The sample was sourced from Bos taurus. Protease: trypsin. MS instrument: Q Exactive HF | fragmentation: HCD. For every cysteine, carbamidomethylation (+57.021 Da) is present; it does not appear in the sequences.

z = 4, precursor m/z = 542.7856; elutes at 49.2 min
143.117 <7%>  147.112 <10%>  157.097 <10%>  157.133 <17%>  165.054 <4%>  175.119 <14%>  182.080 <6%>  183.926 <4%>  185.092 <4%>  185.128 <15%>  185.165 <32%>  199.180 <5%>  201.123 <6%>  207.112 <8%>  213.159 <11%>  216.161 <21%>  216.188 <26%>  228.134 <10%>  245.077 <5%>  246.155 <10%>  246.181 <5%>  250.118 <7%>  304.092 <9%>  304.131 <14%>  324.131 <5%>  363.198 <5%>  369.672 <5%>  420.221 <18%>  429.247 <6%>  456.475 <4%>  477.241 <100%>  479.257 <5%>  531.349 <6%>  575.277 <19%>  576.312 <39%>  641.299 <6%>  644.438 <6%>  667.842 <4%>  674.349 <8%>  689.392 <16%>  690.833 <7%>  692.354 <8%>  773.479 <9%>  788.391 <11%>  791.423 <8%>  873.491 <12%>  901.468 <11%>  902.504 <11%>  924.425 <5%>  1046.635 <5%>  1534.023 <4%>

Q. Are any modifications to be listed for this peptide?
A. Negative.

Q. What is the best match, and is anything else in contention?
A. EGHLEKTEIDEVVLVGGSTR, almost certain

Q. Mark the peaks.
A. 175.119 (y1); 324.131 (b3); 363.198 (y3); 420.221 (y4); 477.241 (y5); 576.312 (y6); 641.299 (b11^2+); 689.392 (y7); 690.833 (b12^2+); 788.391 (b14-NH3^2+)

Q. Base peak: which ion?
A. At m/z 477.241 the ion is y5, which denotes the last 5 residues (GGSTR), charge 1+.

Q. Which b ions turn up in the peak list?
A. b3, b11 and b12.